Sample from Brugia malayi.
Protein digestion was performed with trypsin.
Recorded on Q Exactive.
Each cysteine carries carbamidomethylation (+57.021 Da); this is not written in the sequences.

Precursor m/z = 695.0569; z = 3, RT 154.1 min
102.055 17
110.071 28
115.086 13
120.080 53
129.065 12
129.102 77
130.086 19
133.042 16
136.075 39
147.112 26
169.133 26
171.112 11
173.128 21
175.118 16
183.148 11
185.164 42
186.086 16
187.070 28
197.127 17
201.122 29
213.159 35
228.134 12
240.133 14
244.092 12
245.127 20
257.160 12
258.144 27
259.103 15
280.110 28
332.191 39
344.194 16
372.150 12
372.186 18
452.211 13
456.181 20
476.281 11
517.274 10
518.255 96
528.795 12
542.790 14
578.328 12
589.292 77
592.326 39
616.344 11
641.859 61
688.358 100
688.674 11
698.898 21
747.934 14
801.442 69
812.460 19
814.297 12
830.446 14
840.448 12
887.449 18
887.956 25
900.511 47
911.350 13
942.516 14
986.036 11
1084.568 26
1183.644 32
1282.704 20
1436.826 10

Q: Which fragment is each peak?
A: 147.112 is y1 +K; 332.191 is y3 +GQ; 518.255 is y5 +GE; 589.292 is y6 +A; 688.358 is y7 +V; 801.442 is y8 +I; 900.511 is y9 +V; 201.122 is b2 +LS; 258.144 is b3 +G; 372.186 is b4 +N; 840.448 is b9; 1084.568 is b11 +PF; 542.790 is b11^2; 1183.644 is b12 +V; 592.326 is b12^2; 1282.704 is b13 +V; 641.859 is b13^2; 747.934 is b15^2 +IV; 129.102 is y1-H2O; 130.086 is y1-NH3; 257.160 is y2-H2O; 240.133 is b3-H2O; 452.211 is b5-NH3; 173.128 is a2; 344.194 is a4; 812.460 is a9; 129.065 is internal AG; 169.133 is internal PV-CO; 171.112 is internal VA; 185.164 is internal VI-CO; 186.086 is internal GQ; 187.070 is internal GE; 197.127 is internal PV; 213.159 is internal VI; 228.134 is internal VAG; 244.092 is internal GEG; 245.127 is internal PF; 259.103 is internal SGN; 372.150 is internal GEGQ; 102.055 is Imm-E; 120.080 is Imm-F

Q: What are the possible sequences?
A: LSGNPVKGSPFVVIVAGEGQK
Assignment confidence: confident, 99%
Runners-up: none

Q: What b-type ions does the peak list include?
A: b2, b3, b4, b9, b11, b12, b13 and b15.

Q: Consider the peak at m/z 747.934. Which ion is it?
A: The ion b15^2 gives the peak at m/z 747.934; it corresponds to the first 15 residues (LSGNPVKGSPFVVIV), charge 2+.

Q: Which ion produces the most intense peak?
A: That's y7 at m/z 688.358, in other words the last 7 residues (VAGEGQK), charge 1+.

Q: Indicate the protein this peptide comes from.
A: Bm6990 (Bm6990, A0A1U7F3R9), residues 1482 to 1502 (other genes whose proteins hold it: 1).